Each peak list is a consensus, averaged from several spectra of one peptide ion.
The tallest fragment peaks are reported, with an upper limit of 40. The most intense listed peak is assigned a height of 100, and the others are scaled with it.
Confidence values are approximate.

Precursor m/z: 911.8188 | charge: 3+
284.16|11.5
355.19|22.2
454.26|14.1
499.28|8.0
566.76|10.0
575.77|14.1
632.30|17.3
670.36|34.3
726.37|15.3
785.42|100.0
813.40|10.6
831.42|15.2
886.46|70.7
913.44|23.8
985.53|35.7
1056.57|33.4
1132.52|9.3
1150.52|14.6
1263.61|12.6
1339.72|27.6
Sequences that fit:
  IAAATASSASYSSLLPSVAVTPVAQNTR - 90%
PTMs: none
Elemental formula: C118H197N33O41
Calculated monoisotopic mass: 2732.4345 Da
Share of listed intensity explained: 85%
Stretches of unproven order: I1-A6, S7-S10, Y11-L15, P16-V18, P22-R28
Annotated peaks: y7 785.42; y8 886.46; y9 985.53; y10 1056.57; y13 1339.72; y13^2 670.36; b6 499.28; b10 831.42; b9-18 726.37; b10-18 813.40; b13-18 1150.52; b14-18 1263.61; PSV internal 284.16; PSVA internal 355.19; PSVAV internal 454.26

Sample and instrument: In terms of species, the sample is from Zea mays. Fragment ions were generated by CID.